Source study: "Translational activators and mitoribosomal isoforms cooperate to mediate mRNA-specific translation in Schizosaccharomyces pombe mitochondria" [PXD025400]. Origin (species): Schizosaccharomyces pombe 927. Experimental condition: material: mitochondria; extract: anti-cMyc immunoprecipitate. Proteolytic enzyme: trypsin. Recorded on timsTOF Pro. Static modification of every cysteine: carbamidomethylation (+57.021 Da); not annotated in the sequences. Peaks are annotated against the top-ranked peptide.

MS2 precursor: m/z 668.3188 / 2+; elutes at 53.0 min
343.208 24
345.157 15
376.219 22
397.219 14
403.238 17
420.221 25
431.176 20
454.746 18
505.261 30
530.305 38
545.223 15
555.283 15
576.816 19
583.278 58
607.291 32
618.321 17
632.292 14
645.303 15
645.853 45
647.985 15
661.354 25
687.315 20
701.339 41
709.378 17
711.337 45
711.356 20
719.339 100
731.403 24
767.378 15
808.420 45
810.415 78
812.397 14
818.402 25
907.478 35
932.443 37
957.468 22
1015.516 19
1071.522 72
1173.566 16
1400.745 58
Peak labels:
420.221	y(4)
583.278	y(5)
711.337	y(6)
810.415	y(7)
957.468	y(8)
1071.522	y(10)
607.291	b(6)-H2O
Ranking:
  YTGGFVQYTGSR 0.99
Chemical formula: C60H86N16O19
Precursor mass error: -1.8 ppm
Bond coverage: 6 of 11
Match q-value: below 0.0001
From protein: Probable phospholipase C20G8.02, mitochondrial (SPAC20G8.02, P87109)
Protein positions: 236-247
Organism: Schizosaccharomyces pombe
Order not shown by the fragments: Y1-T2, T9-R12